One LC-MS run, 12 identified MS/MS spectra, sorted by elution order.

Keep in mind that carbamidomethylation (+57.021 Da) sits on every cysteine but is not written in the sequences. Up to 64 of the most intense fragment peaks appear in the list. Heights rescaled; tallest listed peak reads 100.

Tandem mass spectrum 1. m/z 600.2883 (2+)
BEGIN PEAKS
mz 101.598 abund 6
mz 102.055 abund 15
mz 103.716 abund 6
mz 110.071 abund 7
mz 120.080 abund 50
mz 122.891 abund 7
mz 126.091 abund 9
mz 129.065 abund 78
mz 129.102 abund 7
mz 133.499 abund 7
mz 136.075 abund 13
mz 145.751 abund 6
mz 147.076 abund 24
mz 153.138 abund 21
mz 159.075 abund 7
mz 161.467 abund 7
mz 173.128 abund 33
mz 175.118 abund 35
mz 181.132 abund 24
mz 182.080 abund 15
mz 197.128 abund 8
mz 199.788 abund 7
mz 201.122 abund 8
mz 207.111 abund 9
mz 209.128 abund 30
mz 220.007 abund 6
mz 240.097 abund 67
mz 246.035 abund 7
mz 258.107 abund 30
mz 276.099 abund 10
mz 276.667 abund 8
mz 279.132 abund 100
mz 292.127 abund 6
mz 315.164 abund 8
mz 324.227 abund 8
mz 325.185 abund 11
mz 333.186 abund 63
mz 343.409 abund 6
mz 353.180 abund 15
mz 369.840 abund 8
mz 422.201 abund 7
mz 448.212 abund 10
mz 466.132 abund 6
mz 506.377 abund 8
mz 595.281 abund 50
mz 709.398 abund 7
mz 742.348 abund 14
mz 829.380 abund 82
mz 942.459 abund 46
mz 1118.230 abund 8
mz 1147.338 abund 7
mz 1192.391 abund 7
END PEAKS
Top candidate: EQLSFFDGTR
P(correct): 0.99
Could also be: -
Molecular formula: C53H78N14O18
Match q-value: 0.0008
Fragment annotation: 102.055 = a1; 120.080 = imm. F; 159.075 = internal GT; 173.128 = internal LS-CO; 175.118 = y1; 201.122 = internal LS; 240.097 = b2-H2O; 258.107 = b2; 333.186 = y3; 353.180 = b3-H2O; 448.212 = y4; 595.281 = y5; 742.348 = y6; 829.380 = y7; 942.459 = y8

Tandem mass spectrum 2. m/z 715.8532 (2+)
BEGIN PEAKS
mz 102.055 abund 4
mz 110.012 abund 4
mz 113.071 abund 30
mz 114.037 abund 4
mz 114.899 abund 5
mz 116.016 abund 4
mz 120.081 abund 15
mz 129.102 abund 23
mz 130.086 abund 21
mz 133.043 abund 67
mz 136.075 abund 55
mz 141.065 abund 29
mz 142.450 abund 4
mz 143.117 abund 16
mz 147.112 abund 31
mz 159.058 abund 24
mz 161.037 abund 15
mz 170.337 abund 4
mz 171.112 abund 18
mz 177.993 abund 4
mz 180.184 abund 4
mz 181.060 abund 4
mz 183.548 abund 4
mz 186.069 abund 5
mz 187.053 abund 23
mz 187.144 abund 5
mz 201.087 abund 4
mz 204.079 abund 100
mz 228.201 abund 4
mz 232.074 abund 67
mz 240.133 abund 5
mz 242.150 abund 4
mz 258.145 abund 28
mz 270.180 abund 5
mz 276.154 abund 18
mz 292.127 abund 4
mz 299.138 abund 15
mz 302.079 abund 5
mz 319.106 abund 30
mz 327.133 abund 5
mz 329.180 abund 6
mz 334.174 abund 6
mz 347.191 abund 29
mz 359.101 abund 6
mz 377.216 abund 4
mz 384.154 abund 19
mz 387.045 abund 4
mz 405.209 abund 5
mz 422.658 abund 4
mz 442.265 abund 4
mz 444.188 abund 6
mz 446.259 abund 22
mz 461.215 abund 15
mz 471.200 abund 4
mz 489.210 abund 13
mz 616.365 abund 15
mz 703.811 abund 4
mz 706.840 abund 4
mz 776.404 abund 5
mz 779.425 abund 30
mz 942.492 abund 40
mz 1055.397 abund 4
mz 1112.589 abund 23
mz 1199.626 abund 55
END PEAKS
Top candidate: CASGLYYGLVAEK
P(correct): 0.99
Could also be: -
Molecular formula: C64H99N15O20S
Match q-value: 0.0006
Fragment annotation: 102.055 = imm. E; 129.102 = y1-H2O; 130.086 = y1-NH3; 133.043 = a1; 136.075 = imm. Y; 143.117 = internal GL-CO; 147.112 = y1; 171.112 = internal GL; 201.087 = internal AE; 204.079 = a2; 232.074 = b2; 258.145 = y2-H2O; 270.180 = internal GLV; 276.154 = y2; 299.138 = internal YY-CO; 319.106 = b3; 327.133 = internal YY; 329.180 = y3-H2O; 334.174 = internal GLY; 347.191 = y3; 384.154 = internal YYG; 446.259 = y4; 461.215 = a5; 471.200 = b5-H2O; 489.210 = b5; 616.365 = y6; 706.840 = precursor-H2O 2+; 779.425 = y7; 942.492 = y8; 1112.589 = y10; 1199.626 = y11

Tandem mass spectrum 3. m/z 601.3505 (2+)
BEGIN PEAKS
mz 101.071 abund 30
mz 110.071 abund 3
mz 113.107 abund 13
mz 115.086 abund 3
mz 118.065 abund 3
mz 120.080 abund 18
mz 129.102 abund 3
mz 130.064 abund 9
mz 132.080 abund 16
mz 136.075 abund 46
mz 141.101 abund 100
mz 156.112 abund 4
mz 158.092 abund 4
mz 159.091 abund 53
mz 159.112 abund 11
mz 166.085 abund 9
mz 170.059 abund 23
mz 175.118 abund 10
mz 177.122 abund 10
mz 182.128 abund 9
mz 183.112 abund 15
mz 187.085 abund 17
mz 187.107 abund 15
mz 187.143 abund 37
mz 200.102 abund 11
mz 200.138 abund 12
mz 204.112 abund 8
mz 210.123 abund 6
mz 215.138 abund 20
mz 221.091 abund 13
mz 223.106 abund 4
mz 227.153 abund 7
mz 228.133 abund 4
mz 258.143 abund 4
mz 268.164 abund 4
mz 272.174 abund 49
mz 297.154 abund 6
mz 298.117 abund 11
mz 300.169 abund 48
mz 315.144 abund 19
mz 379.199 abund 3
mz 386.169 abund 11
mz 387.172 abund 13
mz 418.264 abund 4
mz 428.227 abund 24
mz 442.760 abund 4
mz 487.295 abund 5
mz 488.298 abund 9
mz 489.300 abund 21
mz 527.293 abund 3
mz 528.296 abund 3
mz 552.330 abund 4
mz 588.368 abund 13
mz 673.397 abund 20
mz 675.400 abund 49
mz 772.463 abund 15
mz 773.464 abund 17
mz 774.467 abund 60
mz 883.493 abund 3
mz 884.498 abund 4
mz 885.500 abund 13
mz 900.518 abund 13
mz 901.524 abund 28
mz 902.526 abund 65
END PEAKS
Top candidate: IWQVSVAQIR via the M+2 peak
P(correct): 0.98
Could also be: -
Molecular formula: C55H90N16O14
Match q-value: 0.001
Organism: Brugia malayi
Fragment annotation: 101.071 = imm. Q; 158.092 = y1-NH3; 159.091 = imm. W; 175.118 = y1; 258.143 = internal SVA; 272.174 = a2; 300.169 = b2; 428.227 = b3; 487.295 = y4; 527.293 = b4; 528.296 = b4 isotope; 673.397 = y6; 772.463 = y7; 773.464 = y7 isotope; 774.467 = y7 2nd isotope; 883.493 = y8-NH3; 884.498 = y8-NH3 isotope; 885.500 = y8-NH3 2nd isotope; 900.518 = y8; 901.524 = y8 isotope; 902.526 = y8 2nd isotope

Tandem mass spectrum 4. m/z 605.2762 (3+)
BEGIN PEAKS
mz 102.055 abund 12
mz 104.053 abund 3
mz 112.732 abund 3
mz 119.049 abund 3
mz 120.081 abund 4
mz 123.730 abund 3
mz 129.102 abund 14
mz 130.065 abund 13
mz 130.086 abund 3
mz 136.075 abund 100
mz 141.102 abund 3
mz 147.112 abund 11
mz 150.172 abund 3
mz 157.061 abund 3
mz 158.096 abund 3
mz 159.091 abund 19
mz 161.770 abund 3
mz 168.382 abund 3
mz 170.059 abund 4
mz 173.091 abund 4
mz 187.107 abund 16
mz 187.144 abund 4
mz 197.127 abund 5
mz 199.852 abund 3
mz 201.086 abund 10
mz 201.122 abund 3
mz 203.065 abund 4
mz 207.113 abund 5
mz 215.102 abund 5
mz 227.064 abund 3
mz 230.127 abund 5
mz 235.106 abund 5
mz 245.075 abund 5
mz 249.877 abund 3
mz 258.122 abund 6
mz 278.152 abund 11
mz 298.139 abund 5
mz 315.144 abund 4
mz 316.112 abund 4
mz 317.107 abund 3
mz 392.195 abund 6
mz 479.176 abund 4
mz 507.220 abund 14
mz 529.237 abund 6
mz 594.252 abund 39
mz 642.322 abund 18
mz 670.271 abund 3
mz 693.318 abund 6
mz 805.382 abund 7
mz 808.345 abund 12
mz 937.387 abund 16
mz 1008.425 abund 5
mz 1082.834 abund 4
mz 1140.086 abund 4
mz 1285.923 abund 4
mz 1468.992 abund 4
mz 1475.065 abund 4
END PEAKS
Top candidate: WAGVDIYAEDVSDNMK via the M+1 peak
P(correct): 0.99
Could also be: -
Molecular formula: C79H117N19O28S
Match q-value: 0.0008
Fragment annotation: 102.055 = imm. E; 104.053 = imm. M; 129.102 = y1-H2O; 130.086 = y1-NH3; 136.075 = imm. Y; 147.112 = y1; 159.091 = imm. W; 173.091 = internal AE-CO; 187.107 = internal VS; 201.086 = internal AE; 203.065 = internal SD; 207.113 = internal YA-CO; 215.102 = internal VD; 227.064 = internal ED-H2O; 230.127 = a2; 235.106 = internal YA; 245.075 = internal ED; 258.122 = b2; 278.152 = y2; 315.144 = b3; 316.112 = internal AED; 317.107 = internal SDN; 392.195 = y3; 479.176 = internal YAED; 507.220 = y4; 529.237 = b5; 594.252 = y5; 642.322 = b6; 693.318 = y6; 805.382 = b7; 808.345 = y7; 937.387 = y8; 1008.425 = y9

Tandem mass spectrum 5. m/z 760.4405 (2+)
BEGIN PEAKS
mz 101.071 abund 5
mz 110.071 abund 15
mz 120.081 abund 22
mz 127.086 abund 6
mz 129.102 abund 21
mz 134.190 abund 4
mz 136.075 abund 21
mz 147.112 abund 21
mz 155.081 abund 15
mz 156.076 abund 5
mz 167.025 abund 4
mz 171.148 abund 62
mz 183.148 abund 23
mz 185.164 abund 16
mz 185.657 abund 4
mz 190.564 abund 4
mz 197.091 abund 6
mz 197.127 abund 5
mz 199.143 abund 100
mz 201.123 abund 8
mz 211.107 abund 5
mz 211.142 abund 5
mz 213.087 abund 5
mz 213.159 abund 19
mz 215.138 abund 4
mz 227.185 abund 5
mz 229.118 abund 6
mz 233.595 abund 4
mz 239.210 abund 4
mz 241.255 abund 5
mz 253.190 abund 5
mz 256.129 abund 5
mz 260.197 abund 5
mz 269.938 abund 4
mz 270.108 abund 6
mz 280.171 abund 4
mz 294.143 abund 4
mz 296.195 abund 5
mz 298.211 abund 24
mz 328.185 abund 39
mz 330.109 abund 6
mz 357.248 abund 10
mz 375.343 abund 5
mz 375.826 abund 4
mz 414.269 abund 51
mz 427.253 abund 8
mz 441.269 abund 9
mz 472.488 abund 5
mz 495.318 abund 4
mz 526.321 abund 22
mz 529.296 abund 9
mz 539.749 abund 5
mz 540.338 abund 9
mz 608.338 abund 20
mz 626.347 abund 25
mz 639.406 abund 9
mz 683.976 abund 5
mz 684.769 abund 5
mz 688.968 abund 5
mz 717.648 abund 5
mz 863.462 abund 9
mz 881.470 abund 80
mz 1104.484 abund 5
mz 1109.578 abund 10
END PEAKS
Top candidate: VVVLDIPGTPN[Deamidated]GPLK
P(correct): 0.99
Could also be: -
Molecular formula: C70H118N16O21
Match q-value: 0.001
Organism: Brugia malayi
Fragment annotation: 127.086 = internal PG-CO; 129.102 = y1-H2O; 147.112 = y1; 155.081 = internal PG; 171.148 = a2; 183.148 = internal IP-CO; 185.164 = internal VL-CO; 199.143 = b2; 201.123 = internal LD-CO; 211.142 = internal IP; 213.087 = internal PN[Deamidated]; 213.159 = internal VL; 229.118 = internal LD; 256.129 = internal PGT; 260.197 = y2; 270.108 = internal PN[Deamidated]G; 298.211 = b3; 328.185 = internal VLD; 357.248 = y3; 414.269 = y4; 427.253 = internal VVLD; 441.269 = internal VLDI; 526.321 = b5; 529.296 = y5; 626.347 = y6; 639.406 = b6; 863.462 = y9-H2O; 881.470 = y9; 1109.578 = y11

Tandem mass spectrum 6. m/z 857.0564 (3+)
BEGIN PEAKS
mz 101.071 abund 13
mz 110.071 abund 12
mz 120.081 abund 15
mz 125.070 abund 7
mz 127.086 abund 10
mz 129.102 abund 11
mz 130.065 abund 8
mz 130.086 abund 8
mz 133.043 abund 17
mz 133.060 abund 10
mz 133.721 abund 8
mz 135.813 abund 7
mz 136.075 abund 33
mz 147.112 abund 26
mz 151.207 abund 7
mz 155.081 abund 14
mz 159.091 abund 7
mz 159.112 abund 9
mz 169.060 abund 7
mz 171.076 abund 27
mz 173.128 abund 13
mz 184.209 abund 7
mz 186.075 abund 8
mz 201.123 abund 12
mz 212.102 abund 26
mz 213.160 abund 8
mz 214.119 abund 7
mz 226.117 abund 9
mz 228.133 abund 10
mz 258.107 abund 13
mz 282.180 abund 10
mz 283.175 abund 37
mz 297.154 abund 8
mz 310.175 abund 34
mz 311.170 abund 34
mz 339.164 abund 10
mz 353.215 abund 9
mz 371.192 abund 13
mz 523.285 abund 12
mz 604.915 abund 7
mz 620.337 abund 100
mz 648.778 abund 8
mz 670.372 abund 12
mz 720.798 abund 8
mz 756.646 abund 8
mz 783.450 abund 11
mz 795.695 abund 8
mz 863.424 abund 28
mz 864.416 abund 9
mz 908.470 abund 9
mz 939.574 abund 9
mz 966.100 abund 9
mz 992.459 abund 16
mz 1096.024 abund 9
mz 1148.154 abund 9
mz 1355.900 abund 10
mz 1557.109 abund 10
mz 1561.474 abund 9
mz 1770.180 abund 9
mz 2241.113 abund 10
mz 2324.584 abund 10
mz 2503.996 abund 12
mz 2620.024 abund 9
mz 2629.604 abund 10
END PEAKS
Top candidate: LSVQEIIDCAGSGSCEGGEPGGVYK
P(correct): 0.90
Could also be: -
Molecular formula: C106H169N29O41S2
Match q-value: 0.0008
Fragment annotation: 101.071 = imm. Q; 129.102 = y1-H2O; 130.086 = y1-NH3; 133.043 = imm. C(cam); 136.075 = imm. Y; 147.112 = y1; 173.128 = a2; 201.123 = b2; 212.102 = internal PGG; 214.119 = internal GGV; 282.180 = b3-H2O; 310.175 = y2; 311.170 = internal PGGV; 371.192 = internal QEI; 523.285 = y5; 620.337 = y6; 648.778 = y13 2+; 670.372 = b6; 720.798 = y15 2+; 783.450 = b7; 863.424 = y9; 992.459 = y10

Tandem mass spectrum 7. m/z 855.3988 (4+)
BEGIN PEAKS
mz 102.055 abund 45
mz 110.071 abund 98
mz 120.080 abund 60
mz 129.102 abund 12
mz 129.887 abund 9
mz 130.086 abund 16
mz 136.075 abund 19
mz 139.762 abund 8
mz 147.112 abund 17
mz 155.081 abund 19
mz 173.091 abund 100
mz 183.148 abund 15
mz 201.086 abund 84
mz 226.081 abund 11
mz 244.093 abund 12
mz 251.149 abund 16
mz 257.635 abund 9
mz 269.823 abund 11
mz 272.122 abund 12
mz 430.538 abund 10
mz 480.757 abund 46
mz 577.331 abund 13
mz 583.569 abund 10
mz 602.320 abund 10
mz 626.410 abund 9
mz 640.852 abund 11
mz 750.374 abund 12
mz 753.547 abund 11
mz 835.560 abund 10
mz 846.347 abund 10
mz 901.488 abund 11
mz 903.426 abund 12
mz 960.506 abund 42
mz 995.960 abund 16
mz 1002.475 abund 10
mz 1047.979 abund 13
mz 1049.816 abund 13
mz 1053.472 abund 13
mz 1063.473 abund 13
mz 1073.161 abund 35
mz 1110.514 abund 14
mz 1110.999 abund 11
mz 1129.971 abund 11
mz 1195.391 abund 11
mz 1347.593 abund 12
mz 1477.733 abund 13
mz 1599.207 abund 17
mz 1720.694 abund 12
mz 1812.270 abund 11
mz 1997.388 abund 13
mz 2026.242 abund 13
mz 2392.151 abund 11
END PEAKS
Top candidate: AEASFEHLAELNDSVTCHLSMDPLNENFVK via the M+1 peak
P(correct): 0.85
Could also be: -
Molecular formula: C147H225N39O51S2
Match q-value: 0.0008
Fragment annotation: 102.055 = imm. E; 110.071 = imm. H; 120.080 = imm. F; 129.102 = y1-H2O; 130.086 = y1-NH3; 147.112 = y1; 173.091 = a2; 201.086 = b2; 226.081 = internal NE-H2O; 244.093 = internal NE; 251.149 = internal HL; 272.122 = b3; 480.757 = y8 2+; 750.374 = y6; 960.506 = y8; 995.960 = y17 2+; 1053.472 = y18 2+; 1073.161 = y28 3+

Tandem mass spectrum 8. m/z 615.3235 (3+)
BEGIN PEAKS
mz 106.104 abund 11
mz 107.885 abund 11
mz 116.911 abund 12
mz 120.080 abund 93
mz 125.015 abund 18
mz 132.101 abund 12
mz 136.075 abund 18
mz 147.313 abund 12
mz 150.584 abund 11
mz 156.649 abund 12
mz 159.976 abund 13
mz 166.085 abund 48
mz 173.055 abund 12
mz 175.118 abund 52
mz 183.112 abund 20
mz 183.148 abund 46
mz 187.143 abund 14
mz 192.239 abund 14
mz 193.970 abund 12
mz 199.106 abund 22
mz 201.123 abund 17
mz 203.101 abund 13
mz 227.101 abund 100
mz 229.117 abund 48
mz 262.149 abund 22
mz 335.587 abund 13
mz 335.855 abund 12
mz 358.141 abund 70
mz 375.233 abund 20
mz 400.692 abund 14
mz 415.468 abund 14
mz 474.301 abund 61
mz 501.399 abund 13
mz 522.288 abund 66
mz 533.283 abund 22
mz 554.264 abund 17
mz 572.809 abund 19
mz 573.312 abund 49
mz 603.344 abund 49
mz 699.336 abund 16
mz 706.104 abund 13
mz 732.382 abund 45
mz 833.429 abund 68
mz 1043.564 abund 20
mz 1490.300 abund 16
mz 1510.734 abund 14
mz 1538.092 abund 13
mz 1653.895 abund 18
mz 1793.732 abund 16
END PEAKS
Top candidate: LDPEMLTPLTEEVISR via the M+1 peak
P(correct): 0.99
Could also be: -
Molecular formula: C80H135N19O28S
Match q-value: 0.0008
Organism: Brugia malayi
Fragment annotation: 175.118 = y1; 201.123 = a2; 229.117 = b2; 262.149 = y2; 358.141 = internal PEM; 375.233 = y3; 474.301 = y4; 522.288 = y9 2+; 572.809 = y10 2+; 573.312 = y10 2+ isotope; 603.344 = y5; 699.336 = b6; 732.382 = y6; 833.429 = y7; 1043.564 = y9

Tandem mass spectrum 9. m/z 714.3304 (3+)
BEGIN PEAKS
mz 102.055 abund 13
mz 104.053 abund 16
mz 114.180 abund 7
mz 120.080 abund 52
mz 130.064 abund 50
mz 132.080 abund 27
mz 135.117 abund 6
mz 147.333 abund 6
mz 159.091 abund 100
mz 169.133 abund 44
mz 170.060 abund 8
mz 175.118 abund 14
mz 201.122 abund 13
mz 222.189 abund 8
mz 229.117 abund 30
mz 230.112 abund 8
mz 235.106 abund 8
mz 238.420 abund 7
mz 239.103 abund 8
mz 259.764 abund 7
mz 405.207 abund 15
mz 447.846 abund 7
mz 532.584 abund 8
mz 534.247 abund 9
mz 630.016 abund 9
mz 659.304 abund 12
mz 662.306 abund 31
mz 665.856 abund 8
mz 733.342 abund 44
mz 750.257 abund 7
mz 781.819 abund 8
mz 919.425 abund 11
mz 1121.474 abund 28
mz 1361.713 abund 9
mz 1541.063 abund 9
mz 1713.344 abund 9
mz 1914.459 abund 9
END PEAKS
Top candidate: LDFSMVEPVSDWAQETER via the M+2 peak
P(correct): 0.99
Could also be: -
Molecular formula: C93H139N23O33S
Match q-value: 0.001
Fragment annotation: 102.055 = imm. E; 104.053 = imm. M; 120.080 = imm. F; 159.091 = imm. W; 175.118 = y1; 201.122 = a2; 229.117 = b2; 235.106 = internal FS; 405.207 = y3; 534.247 = y4; 659.304 = y11 2+; 662.306 = y5; 733.342 = y6; 919.425 = b8; 1121.474 = y9

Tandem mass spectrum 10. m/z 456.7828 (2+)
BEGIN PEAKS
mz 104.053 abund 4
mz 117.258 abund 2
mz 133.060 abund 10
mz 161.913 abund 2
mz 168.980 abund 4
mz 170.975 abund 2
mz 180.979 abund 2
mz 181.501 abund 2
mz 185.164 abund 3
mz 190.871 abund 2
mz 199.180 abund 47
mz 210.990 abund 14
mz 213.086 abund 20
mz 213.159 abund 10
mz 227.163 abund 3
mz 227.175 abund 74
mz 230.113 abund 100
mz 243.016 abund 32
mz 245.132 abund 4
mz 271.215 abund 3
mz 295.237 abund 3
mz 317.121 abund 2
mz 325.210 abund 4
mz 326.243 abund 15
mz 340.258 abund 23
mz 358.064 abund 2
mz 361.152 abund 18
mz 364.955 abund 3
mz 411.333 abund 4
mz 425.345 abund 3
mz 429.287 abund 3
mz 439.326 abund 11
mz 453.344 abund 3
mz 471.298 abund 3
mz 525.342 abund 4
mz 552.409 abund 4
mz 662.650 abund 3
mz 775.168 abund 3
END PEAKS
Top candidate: ILLLVMPN
P(correct): 0.99
Could also be: -
Molecular formula: C43H77N9O10S
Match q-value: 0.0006
Fragment annotation: 104.053 = imm. M; 133.060 = y1; 185.164 = internal LV-CO; 199.180 = a2; 213.086 = y2-NH3; 213.159 = internal LV; 227.175 = b2; 230.113 = y2; 326.243 = internal LLV; 340.258 = b3; 361.152 = y3; 425.345 = a4; 439.326 = internal LLLV; 453.344 = b4; 552.409 = b5

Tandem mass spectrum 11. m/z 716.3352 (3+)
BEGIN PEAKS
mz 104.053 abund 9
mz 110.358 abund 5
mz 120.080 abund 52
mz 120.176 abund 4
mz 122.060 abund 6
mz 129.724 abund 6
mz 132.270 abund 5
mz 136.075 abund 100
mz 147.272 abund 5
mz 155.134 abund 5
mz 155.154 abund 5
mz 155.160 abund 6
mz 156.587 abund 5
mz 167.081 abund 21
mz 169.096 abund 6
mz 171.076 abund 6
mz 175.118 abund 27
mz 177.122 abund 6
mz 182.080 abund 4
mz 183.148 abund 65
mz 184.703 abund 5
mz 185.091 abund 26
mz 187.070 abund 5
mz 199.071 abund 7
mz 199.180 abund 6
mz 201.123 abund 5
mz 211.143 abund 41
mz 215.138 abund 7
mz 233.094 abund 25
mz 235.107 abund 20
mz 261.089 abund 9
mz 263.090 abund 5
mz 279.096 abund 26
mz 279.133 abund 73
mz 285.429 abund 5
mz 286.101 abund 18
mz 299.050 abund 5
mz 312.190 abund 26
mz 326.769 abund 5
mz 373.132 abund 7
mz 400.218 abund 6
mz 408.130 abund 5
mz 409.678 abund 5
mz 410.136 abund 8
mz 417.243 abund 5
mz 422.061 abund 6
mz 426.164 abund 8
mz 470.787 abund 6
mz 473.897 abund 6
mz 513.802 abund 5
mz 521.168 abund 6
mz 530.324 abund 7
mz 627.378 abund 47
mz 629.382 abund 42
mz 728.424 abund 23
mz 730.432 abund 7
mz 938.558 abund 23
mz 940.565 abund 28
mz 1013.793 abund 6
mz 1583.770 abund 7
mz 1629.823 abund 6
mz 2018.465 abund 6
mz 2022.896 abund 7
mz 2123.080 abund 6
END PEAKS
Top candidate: EMYDFMSDTSPLTPIIER via the M+2 peak
P(correct): 0.90
Could also be: -
Molecular formula: C94H145N21O32S2
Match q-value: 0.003
Organism: Brugia malayi
Fragment annotation: 104.053 = imm. M; 120.080 = imm. F; 136.075 = imm. Y; 175.118 = y1; 233.094 = a2; 261.089 = b2; 312.190 = internal PLT; 400.218 = y3-NH3; 410.136 = internal MYD; 417.243 = y3; 426.164 = internal YDF; 521.168 = b4-H2O; 530.324 = y4; 627.378 = y5; 728.424 = y6; 938.558 = y8

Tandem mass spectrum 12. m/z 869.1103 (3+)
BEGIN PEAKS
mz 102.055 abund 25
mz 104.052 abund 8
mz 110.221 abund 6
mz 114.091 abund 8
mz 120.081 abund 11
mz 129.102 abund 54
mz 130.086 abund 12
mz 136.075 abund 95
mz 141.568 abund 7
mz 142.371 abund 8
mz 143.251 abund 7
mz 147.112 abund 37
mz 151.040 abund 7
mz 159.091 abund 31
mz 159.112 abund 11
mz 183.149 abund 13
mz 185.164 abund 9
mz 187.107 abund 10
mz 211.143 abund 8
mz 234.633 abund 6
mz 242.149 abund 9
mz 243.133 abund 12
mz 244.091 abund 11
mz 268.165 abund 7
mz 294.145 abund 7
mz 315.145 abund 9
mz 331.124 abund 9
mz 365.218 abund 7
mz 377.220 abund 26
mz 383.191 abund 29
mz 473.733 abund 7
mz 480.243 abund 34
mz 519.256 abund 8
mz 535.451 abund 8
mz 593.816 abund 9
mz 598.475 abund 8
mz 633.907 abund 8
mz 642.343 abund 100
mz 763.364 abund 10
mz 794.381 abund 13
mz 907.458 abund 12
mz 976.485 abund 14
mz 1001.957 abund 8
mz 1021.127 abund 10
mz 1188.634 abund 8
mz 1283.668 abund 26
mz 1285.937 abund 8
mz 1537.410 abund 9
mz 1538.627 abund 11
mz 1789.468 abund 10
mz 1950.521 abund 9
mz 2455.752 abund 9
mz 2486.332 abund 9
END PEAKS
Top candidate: GVYSNELELSVEPPLGDWQIMVK via the M+2 peak
P(correct): 0.90
Could also be: -
Molecular formula: C118H183N27O37S
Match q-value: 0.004
Fragment annotation: 102.055 = imm. E; 104.052 = imm. M; 129.102 = a2; 130.086 = y1-NH3; 136.075 = imm. Y; 147.112 = y1; 159.091 = imm. W; 159.112 = internal SV-CO; 183.149 = internal PL-CO; 187.107 = internal SV; 211.143 = internal PL; 242.149 = internal QI; 243.133 = internal EL; 244.091 = internal NE; 268.165 = internal PLG; 315.145 = internal WQ; 331.124 = internal SNE; 365.218 = internal PPLG; 377.220 = y3; 383.191 = internal PLGD; 480.243 = internal PPLGD; 593.816 = y10 2+; 642.343 = y11 2+; 763.364 = b7; 976.485 = y8; 1283.668 = y11

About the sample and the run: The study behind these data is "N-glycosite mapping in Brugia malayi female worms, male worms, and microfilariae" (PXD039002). The specimen is from Brugia malayi. Experimental condition: material: whole worms; time: adult female; treatment: PNGase F deglycosylation in 18O water; extract: total tryptic peptides (no enrichment). For digestion, trypsin was used. Instrument used: Q Exactive. Fragmentation used: HCD.